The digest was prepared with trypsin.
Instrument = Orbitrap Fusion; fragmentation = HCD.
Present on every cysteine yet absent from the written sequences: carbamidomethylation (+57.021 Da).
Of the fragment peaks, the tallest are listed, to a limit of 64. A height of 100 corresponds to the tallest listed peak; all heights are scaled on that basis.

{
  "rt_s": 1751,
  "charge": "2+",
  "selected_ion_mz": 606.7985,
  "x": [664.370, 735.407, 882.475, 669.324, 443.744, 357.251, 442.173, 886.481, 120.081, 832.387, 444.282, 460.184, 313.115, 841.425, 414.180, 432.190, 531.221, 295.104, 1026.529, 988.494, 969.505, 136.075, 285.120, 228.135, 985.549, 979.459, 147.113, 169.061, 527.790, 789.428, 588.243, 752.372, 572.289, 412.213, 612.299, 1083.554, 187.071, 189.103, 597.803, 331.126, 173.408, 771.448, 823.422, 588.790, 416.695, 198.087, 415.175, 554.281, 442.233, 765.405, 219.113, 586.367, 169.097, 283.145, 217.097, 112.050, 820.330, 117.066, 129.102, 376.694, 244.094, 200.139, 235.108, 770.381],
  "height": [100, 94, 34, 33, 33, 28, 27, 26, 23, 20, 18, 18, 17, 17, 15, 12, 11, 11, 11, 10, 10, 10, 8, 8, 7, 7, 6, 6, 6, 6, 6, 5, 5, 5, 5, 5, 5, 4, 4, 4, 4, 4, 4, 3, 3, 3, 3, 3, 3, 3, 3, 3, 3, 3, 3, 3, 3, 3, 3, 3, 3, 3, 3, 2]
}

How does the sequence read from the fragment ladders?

The precursor has m/z 606.7985 and charge 2+, which gives a neutral mass of 1211.582 Da.

y ions, from the C-terminus, starting at water plus a proton (19.018):
y1 147.113: +128.095 = K
y3 357.251: +210.138 = maybe L/I + P; order not shown
y4 444.282: +87.031 = S
y6 664.370: +220.088 = maybe G + Y; order not shown
y7 735.407: +71.037 = A
y8 882.475: +147.068 = F
y9 969.505: +87.030 = S
y10 1026.529: +57.024 = G
y11 1083.554: +57.025 = G
What is left from the last y ion to MH+: 129.04 = E

Beginning at a proton (1.007), read the b ions from the N-terminus:
b(n) 187.071: +186.064 = maybe W, or A + D, or E + G; order not shown
b(n) 244.094: +57.023 = G
b(n) 331.126: +87.032 = S

Sequence with mass gaps: EGGSFA[220.088 Da]S[210.138 Da]K.

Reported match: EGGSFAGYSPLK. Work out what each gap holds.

- GY: calculated 220.085, observed 220.088
- PL: calculated 210.137, observed 210.138
The peptide's calculated mass is 1211.582 Da.

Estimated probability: 0.99
Peak annotations: imm(F) at 120.081, y1-H2O+ at 129.102, imm(Y) at 136.075, y1+ at 147.113, b2-H2O+ at 169.061, b2+ at 187.071, internal SF-H2O at 217.097, internal FA at 219.113, internal SF at 235.108, b3+ at 244.094, b4-H2O+ at 313.115, b4+ at 331.126, y3+ at 357.251, y4+ at 444.282, b5-H2O+ at 460.184, b6-H2O+ at 531.221, b7-H2O+ at 588.243, precursor-H2O++ at 597.803, y6+ at 664.370, y7+ at 735.407, y8+ at 882.475, y9+ at 969.505, y10+ at 1026.529, y11+ at 1083.554
Looks chimeric with: LNVDNALQVAR (2+), giving b2+ at 228.135, b4+ at 442.233, y5+ at 586.367, y7+ at 771.448, y8+ at 886.481, y9+ at 985.549